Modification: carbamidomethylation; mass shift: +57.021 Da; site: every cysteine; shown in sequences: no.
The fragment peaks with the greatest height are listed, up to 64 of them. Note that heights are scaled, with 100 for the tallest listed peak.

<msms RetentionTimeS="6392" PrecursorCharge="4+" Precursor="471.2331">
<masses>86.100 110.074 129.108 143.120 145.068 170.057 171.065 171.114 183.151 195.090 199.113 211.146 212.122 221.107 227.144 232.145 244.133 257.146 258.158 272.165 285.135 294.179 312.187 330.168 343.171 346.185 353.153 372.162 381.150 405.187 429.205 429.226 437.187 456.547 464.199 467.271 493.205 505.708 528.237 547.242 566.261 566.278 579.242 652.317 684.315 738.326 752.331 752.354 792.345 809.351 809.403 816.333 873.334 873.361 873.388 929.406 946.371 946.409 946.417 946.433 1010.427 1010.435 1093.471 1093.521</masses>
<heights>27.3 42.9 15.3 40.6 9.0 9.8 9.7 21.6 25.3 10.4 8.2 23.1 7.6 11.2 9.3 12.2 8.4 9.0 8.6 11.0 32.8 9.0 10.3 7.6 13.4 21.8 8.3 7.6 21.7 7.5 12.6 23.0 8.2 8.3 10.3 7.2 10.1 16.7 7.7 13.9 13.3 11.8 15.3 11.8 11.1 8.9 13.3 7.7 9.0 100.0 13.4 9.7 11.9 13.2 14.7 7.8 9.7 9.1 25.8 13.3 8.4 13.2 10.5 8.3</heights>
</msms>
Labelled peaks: 232.145: y2; 346.185: y3; 816.333: y7; 873.361: y8; 437.187: y8++; 1010.427: y9; 505.708: y9++; 579.242: y10++; 684.315: y12++; 456.547: y12+++; 244.133: b3; 566.278: y5-CH4SO; 405.187: y8-CH4SO++; 946.417: y9-CH4SO; 652.317: y12-CH4SO++; 110.074: imm. H
Best hit: SGVGLTPLFHGGEHM[+15.9949]NGR, probable
Chemical formula: C80H124N26O25S; Mass error: +4.3 ppm; Share of listed intensity explained: 25%; Cleavages seen: 8 of 17; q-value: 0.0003; Residues the ladder does not order: S1-V3, G4-T6, P7-L8, G12-M15, G17-R18

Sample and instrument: Experimental condition: organism: Helicobacter pylori. Peptides were produced with trypsin as the protease.